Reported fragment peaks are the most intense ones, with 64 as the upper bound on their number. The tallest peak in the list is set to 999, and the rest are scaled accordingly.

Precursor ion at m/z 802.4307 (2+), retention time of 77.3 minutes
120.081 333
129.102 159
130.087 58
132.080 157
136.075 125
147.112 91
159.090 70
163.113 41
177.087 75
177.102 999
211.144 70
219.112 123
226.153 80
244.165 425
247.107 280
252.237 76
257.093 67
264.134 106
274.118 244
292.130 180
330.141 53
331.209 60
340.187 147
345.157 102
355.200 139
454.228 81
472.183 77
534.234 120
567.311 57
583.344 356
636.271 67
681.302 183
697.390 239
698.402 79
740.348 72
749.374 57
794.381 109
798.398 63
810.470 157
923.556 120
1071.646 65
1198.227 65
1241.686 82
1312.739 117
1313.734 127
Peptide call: [+57.0215]-FSAGNFLINPLEPK - favoured
Fragment annotation:
mz,ion
177.102,a1
244.165,y2
583.344,y5
120.081,immonium F
274.118,b2-H2O
697.390,y6
681.302,b6
292.130,b2
129.102,y1-H2O
810.470,y7
340.187,int(PLE)
355.200,y3-H2O
1313.734,y12 isotope
923.556,y8
534.234,b5
1312.739,y12
794.381,b7
264.134,a2
345.157,b3-H2O
147.112,y1
1241.686,y11
454.228,int(NPLE)
226.153,y2-H2O
211.144,int(PL)
130.087,y1-NH3
330.141,int(SAGN)

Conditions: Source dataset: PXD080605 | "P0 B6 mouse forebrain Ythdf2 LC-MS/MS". Material from Mus musculus was analysed. enzyme=trypsin. The instrument in this experiment was Q Exactive Plus; ions were fragmented by HCD.